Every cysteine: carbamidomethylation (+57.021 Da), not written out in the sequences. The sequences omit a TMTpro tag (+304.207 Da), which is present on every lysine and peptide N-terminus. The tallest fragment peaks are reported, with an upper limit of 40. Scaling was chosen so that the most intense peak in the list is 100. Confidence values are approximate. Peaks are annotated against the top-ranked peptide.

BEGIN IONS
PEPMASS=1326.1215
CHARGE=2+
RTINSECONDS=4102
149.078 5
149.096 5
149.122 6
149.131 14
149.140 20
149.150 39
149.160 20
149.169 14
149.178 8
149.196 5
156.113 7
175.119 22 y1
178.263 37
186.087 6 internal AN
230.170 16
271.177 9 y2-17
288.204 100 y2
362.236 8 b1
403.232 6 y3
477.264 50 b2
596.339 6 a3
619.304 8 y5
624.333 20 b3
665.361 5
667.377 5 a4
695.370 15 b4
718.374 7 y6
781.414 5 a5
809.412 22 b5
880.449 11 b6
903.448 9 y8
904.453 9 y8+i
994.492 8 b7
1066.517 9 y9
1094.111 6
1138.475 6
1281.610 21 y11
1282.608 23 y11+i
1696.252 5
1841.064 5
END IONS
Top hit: GDFANANNFDNTYGQVSEDLR [very high]
Mods: only the fixed ones
Mass error: +2.4 ppm
Cleavages seen: 15 of 20
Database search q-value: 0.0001
Source protein: Fibrinogen alpha chain (Fga, E9PV24)
Precursor neutral mass: 2650.228 Da
Residues whose order the peaks leave open: N8-D10, N11-T12, G14-Q15, S17-E18

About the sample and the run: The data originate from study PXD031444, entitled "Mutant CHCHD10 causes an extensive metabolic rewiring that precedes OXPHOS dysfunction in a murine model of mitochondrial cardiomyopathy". Organism(s): Mus musculus. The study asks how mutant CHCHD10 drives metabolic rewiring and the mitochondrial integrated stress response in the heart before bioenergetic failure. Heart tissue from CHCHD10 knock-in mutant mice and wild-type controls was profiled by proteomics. Sample conditions: material: heart. The protease used was trypsin. The peptide ions were fragmented by HCD; the mass spectrometer was Orbitrap Fusion Lumos.